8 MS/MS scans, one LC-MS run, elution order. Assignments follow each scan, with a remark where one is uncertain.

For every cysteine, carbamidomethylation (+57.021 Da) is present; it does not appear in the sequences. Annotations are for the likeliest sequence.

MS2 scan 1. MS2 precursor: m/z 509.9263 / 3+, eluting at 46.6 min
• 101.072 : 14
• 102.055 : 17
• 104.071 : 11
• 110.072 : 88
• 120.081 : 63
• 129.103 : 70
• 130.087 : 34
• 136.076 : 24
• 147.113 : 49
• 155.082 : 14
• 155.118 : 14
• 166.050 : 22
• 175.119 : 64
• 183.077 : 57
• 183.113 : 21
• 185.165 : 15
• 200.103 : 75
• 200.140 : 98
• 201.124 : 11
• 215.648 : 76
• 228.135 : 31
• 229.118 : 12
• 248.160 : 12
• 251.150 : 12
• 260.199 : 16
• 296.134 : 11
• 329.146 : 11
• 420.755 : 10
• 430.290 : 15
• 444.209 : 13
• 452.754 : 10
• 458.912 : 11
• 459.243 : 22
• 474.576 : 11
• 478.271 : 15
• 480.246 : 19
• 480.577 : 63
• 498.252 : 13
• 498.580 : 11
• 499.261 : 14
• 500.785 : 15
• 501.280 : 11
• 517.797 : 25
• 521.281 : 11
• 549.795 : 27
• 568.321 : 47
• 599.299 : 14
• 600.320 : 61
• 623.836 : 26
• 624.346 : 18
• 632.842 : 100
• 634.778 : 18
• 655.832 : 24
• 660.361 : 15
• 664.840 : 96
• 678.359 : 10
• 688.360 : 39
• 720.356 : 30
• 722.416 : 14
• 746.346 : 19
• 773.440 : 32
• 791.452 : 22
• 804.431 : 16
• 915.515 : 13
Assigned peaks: 101.072: imm Q, 102.055: imm E, 110.072: imm H, 175.119: y1, 183.077: b2-NH3, 200.103: b2, 215.648: y3^2, 296.134: internal-TGH, 329.146: b3, 420.755: y7-CH4SO^2, 430.290: y3, 452.754: y7^2, 517.797: y9-CH4SO^2, 521.281: y8^2, 549.795: y9^2, 568.321: y10-CH4SO^2, 600.320: y10^2, 632.842: y11-CH4SO^2, 655.832: y11-H2O^2, 664.840: y11^2, 720.356: y12-NH3^2
Shortlist:
1) AQETGHLVM[Oxidation]DVRR, probability 99%
Matched intensity: 46% | Bonds covered: 7 of 12 | Protein match: LIM domain only protein 7 (LMO7, Q8WWI1) | Observed mass: 1526.757 Da | Order not fixed by the main ion series: A1-Q2, L7-D10, V11-R12

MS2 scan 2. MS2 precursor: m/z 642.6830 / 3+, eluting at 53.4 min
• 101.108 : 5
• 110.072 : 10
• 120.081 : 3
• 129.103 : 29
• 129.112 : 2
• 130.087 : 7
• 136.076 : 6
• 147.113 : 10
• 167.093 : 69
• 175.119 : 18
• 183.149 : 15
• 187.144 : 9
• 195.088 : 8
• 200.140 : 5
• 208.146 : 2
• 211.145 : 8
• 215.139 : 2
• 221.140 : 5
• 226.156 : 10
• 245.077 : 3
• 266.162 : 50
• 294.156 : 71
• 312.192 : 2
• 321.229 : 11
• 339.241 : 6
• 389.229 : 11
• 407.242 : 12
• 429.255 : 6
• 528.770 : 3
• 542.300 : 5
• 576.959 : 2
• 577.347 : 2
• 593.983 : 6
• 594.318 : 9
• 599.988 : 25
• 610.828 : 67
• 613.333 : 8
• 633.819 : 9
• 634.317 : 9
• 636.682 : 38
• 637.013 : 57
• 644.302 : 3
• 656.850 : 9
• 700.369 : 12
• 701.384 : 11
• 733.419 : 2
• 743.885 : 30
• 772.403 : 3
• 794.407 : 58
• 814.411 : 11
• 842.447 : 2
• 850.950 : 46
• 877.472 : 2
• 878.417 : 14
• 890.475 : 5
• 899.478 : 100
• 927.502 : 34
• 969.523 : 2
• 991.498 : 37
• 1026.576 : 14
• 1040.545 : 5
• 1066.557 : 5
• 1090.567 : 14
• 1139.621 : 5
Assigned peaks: 101.108: a1, 175.119: y1, 183.149: internal-PL-CO, 187.144: internal-LT-CO, 208.146: b2-H2O, 211.145: internal-PL, 215.139: internal-LT, 226.156: b2, 312.192: internal-PLT, 321.229: b3-H2O, 339.241: b3, 429.255: y7^2, 542.300: y9^2, 599.988: y17^3, 613.333: b12^2, 636.682: precursor-H2O^3, 637.013: precursor-NH3^3, 656.850: y12^2, 700.369: y13^2, 701.384: b7, 743.885: y14^2, 794.407: y15^2, 850.950: y16^2, 890.475: y17-H2O^2, 899.478: y17^2, 1066.557: y9-NH3
Shortlist:
1) KPLTSSSAAPQ[Deamidated]RPISTQR, probability 75%
2) KPLTSSSAAPQRPISTQ[Deamidated]R, probability 25%
Positional isomers that this scan does not fully resolve.
Protein match: Microtubule-associated protein RP/EB family member 1 (MAPRE1, Q15691) | Observed mass: 1925.027 Da

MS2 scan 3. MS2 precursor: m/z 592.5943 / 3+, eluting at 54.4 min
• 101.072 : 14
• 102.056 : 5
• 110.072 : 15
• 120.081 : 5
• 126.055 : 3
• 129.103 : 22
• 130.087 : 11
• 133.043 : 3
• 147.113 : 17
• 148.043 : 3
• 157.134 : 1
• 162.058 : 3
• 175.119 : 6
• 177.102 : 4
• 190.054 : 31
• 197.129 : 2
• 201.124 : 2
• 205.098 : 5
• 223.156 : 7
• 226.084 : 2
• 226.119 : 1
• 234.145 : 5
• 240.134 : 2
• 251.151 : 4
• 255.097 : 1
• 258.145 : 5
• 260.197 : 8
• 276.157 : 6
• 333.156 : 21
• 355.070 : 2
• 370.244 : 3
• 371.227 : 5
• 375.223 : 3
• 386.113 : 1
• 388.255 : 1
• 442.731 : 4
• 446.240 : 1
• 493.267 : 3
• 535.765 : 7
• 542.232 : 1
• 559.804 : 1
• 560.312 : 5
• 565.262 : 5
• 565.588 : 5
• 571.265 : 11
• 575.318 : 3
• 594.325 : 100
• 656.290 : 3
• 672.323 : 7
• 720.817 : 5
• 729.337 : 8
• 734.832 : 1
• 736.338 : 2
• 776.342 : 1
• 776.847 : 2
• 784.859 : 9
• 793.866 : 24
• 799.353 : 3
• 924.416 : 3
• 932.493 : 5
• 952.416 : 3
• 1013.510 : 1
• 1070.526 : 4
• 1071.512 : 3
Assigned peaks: 102.056: imm E, 110.072: imm H, 129.103: y1-H2O, 130.087: y1-NH3, 133.043: imm C(cam), 147.113: y1, 162.058: a1, 190.054: b1, 255.097: b2-CH4SO, 258.145: y2-H2O, 276.157: y2, 375.223: y3, 442.731: y7^2, 535.765: y9^2, 571.265: precursor-CH4SO^3, 672.323: y11^2, 729.337: y12^2, 784.859: y13-H2O^2, 793.866: y13^2, 1013.510: y8, 1070.526: y9
Shortlist:
1) [Acetyl]-M[Oxidation]ENCLGESRHEVEK, probability 99%
Matched intensity: 43% | Bonds covered: 9 of 13 | Protein match: LIM domain and actin-binding protein 1 (LIMA1, Q9UHB6) | Observed mass: 1774.761 Da | Order not fixed by the main ion series: C4-L5, S8-E11

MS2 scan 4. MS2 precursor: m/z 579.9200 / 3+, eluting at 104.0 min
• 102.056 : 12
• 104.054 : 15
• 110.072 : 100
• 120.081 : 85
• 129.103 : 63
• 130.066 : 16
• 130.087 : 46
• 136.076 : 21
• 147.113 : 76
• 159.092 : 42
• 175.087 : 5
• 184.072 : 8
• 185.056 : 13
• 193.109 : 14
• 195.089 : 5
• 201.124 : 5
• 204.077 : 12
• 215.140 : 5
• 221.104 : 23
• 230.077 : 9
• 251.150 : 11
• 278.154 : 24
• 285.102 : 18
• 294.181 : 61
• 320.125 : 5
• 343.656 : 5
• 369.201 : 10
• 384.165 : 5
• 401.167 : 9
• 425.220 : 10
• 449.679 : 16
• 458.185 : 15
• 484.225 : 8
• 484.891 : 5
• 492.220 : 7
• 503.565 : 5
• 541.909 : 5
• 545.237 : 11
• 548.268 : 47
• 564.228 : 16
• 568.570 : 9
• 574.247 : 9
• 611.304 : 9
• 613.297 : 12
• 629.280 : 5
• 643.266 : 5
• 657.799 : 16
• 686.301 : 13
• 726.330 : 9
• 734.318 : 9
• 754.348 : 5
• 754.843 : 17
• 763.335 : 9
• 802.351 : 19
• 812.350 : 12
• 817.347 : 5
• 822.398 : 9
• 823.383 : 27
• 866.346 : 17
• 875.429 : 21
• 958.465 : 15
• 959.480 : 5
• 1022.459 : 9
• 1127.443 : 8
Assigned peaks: 104.054: imm M, 110.072: imm H, 120.081: imm F, 129.103: y1-H2O, 130.087: y1-NH3, 136.076: imm Y, 147.113: y1, 159.092: imm W, 195.089: internal-GH, 230.077: b2, 278.154: y2, 425.220: y3, 449.679: b8-NH3^2, 458.185: b8^2, 492.220: internal-YRGD, 503.565: y12^3, 564.228: b10^2, 574.247: precursor-NH3^3, 611.304: y4, 657.799: y10^2, 726.330: y5, 754.843: y12^2, 812.350: y13^2, 823.383: y6, 1127.443: b10
Shortlist:
1) NDGHYRGDPN[Deamidated]WFMK, probability 99%
Matched intensity: 58% | Bonds covered: 9 of 13 | Protein match: Transgelin (TAGLN, Q01995) | Observed mass: 1736.738 Da | Order not fixed by the main ion series: G3-H4, Y5-D8

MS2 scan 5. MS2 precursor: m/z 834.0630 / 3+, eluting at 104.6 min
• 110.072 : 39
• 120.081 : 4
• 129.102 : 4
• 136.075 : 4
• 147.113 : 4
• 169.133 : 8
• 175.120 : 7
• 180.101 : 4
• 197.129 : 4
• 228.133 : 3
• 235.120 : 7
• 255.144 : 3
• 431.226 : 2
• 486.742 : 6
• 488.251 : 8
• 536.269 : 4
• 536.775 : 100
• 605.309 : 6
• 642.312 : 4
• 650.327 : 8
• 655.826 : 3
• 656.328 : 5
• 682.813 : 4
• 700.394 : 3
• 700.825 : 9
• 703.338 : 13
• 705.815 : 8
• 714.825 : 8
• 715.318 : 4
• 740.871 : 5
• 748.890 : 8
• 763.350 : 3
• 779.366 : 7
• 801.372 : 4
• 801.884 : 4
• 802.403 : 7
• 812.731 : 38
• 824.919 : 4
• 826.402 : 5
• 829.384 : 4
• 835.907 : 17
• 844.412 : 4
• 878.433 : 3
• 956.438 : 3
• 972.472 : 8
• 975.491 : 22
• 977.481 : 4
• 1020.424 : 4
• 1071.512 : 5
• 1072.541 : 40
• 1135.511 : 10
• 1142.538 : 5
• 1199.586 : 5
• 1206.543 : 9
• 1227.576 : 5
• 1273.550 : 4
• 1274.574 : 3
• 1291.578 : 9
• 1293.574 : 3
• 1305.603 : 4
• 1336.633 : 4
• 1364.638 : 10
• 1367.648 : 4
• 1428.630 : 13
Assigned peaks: 110.072: imm H, 136.075: imm Y, 169.133: internal-PV-CO, 175.120: y1, 197.129: internal-PV, 235.120: internal-HP, 255.144: y2-NH3, 488.251: y9^2, 536.775: y10^2, 605.309: y11^2, 650.327: y6, 705.815: b12-H2O^2, 714.825: b12^2, 740.871: y14^2, 763.350: b13^2, 779.366: y7, 812.731: precursor-CH4SO^3, 878.433: y8, 975.491: y9, 1020.424: b8, 1072.541: y10, 1227.576: b11-CH4SO, 1273.550: b11-H2O, 1274.574: b11-NH3, 1291.578: b11, 1364.638: b12-CH4SO, 1367.648: y13, 1428.630: b12
Shortlist:
1) LMENM[Oxidation]RNDIASHPPVEGSYAPR, probability 50%
2) LM[Oxidation]ENMRNDIASHPPVEGSYAPR, probability 40%
Positional isomers that this scan does not fully resolve.
Protein match: Staphylococcal nuclease domain-containing protein 1 (SND1, Q7KZF4) | Observed mass: 2499.167 Da

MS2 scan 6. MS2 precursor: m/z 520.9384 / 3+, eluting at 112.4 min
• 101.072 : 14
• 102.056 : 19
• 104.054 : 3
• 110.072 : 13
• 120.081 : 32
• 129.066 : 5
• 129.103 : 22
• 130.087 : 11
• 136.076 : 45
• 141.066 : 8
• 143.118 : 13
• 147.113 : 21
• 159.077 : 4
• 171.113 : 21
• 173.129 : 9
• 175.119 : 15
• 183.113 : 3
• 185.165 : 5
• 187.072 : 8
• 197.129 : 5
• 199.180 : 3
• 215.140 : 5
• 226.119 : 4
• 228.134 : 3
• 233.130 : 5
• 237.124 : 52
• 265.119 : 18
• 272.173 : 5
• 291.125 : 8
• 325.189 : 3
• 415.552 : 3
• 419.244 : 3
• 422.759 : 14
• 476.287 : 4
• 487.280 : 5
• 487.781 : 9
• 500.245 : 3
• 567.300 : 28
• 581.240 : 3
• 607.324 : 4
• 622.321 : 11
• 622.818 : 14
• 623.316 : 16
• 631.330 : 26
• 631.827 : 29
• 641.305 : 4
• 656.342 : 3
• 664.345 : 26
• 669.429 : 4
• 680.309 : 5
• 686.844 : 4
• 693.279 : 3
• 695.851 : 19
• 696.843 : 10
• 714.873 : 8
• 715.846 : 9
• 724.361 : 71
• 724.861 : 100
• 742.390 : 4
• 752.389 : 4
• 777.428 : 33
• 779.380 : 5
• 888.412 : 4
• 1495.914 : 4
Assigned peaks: 101.072: imm Q, 102.056: imm E, 120.081: imm F, 143.118: a2, 171.113: b2, 175.119: y1, 272.173: y2, 419.244: y3, 422.759: y7^2, 487.280: y8^2, 567.300: y9^2, 622.321: y10-H2O^2, 622.818: y10-NH3^2, 623.316: y10-NH3^2 iso1, 631.330: y10^2, 631.827: y10^2 iso1, 686.844: y11-H2O^2, 695.851: y11^2, 715.846: y12-NH3^2, 724.361: y12^2, 724.861: y12^2 iso1
Shortlist:
1) LGEQCEAVVRFPR, probability 99%
Matched intensity: 54% | Bonds covered: 9 of 12 | Protein match: Integrator complex subunit 7 (INTS7, Q9NVH2) | Observed mass: 1559.793 Da | Order not fixed by the main ion series: A7-R10

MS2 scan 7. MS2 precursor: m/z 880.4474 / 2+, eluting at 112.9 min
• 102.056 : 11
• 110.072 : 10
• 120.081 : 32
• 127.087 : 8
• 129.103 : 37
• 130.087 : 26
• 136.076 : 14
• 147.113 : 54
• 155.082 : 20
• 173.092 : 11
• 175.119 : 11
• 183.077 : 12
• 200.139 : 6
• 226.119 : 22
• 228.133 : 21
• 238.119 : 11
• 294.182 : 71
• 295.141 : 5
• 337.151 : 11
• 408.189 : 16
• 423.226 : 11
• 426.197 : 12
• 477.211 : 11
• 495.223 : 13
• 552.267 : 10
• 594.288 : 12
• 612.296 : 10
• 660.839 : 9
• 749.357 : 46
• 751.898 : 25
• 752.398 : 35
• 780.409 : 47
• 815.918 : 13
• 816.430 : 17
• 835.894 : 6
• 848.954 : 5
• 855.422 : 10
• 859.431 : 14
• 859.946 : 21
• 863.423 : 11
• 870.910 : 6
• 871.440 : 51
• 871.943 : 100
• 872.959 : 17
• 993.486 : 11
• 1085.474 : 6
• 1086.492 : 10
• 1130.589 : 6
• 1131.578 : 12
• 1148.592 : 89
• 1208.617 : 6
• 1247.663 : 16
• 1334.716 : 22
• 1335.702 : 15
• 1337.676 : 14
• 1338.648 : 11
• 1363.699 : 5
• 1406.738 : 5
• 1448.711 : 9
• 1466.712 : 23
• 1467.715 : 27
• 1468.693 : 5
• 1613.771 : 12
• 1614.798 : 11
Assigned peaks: 102.056: a1, 120.081: imm F, 127.087: internal-GP-CO, 129.103: y1-H2O, 130.087: y1-NH3, 147.113: y1, 155.082: internal-GP, 173.092: a2, 183.077: b2-H2O, 226.119: internal-AGP, 294.182: y2, 337.151: b4-H2O, 408.189: b5-H2O, 423.226: y3, 426.197: b5, 495.223: b6-H2O, 552.267: y4, 594.288: b7-H2O, 612.296: b7, 751.898: y13^2, 752.398: y13^2 iso1, 780.409: y14^2, 815.918: y15^2, 871.440: precursor-H2O^2, 871.943: precursor-NH3^2, 1130.589: y9-H2O, 1131.578: y9-NH3, 1148.592: y9, 1208.617: b12, 1247.663: y10, 1334.716: y11, 1337.676: b13, 1448.711: b14-H2O, 1466.712: b14, 1467.715: b14 iso1, 1613.771: b15
Shortlist:
1) Q[Deamidated]AGPASVPLRTEEEFK, probability 99%
Matched intensity: 73% | Bonds covered: 10 of 15 | Protein match: Protein disulfide-isomerase A3 (PDIA3, P30101) | Observed mass: 1758.880 Da | Order not fixed by the main ion series: P4-A5, P8-E12

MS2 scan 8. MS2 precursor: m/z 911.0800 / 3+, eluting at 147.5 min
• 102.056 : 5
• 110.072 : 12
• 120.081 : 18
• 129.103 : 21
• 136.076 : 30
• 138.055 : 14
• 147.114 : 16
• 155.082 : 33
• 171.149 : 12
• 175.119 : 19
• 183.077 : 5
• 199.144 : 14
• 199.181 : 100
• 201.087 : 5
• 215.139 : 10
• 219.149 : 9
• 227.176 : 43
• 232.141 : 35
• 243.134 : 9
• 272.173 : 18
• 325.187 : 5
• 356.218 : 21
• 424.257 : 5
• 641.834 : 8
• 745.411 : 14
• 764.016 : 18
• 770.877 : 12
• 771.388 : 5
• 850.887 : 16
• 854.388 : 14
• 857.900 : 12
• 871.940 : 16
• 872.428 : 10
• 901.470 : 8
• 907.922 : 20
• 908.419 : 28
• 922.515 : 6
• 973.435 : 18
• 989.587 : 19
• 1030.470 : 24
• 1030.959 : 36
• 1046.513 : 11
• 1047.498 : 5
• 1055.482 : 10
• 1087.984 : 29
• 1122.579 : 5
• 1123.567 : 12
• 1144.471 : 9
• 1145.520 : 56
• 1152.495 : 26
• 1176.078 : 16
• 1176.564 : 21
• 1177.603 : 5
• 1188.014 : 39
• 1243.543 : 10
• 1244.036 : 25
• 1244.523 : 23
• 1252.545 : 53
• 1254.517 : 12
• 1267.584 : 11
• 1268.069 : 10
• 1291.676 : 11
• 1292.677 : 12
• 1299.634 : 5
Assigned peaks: 102.056: imm E, 136.076: imm Y, 175.119: y1, 183.077: internal-EA-H2O, 199.181: a2, 201.087: internal-EA, 215.139: internal-IT, 227.176: b2, 232.141: y2, 243.134: y4-H2O^2, 356.218: b3, 770.877: y13^2, 850.887: y14^2, 907.922: y15^2, 908.419: y15^2 iso1, 973.435: y16^2, 1030.470: b9, 1087.984: y18^2, 1152.495: y19^2, 1177.603: y10-NH3, 1188.014: y20^2, 1243.543: y21-H2O^2, 1244.036: y21-NH3^2, 1252.545: y21^2
Shortlist:
1) LIEAEDNMNCQMSNITVTYRDGR selected as M+1, probability 90%
Matched intensity: 51% | Bonds covered: 10 of 22 | Protein match: Small nuclear ribonucleoprotein Sm D3 (SNRPD3, P62318) | Observed mass: 2730.218 Da (M+1 peak) | Order not fixed by the main ion series: D6-N7, Q11-D21

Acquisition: The material is from Homo sapiens. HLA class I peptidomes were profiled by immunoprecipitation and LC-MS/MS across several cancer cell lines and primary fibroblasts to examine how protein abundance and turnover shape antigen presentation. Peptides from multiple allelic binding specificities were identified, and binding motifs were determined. Sample conditions: material: cells; extract: HLA class I bound peptides (immunoprecipitation); fraction: SCX fraction 2. Acquired with HCD fragmentation.